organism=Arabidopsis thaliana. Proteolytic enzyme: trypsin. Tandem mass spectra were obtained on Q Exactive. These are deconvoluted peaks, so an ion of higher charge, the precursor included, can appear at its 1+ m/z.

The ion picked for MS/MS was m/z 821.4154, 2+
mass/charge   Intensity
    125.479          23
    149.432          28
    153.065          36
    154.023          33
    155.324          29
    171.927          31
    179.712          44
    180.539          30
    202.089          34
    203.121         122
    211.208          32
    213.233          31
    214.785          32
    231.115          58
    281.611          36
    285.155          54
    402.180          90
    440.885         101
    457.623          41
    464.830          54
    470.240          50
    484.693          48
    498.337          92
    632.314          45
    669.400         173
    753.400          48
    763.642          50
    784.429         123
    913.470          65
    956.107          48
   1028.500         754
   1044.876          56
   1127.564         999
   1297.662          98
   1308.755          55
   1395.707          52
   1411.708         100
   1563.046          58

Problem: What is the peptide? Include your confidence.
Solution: MVNGLVDEDGNPLLR
Estimated probability: 99%

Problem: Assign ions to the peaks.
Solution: 203.121 [a2], 231.115 [b2], 285.155 [NGL internal], 402.180 [b4], 498.337 [y4], 669.400 [y6], 784.429 [y7], 913.470 [y8], 1028.500 [y9], 1127.564 [y10], 1297.662 [y12], 1411.708 [y13]

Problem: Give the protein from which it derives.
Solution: DEAD-box ATP-dependent RNA helicase 22 (RH22, Q944S1), residues 181 to 195 (not unique: other genes encoding it, 5).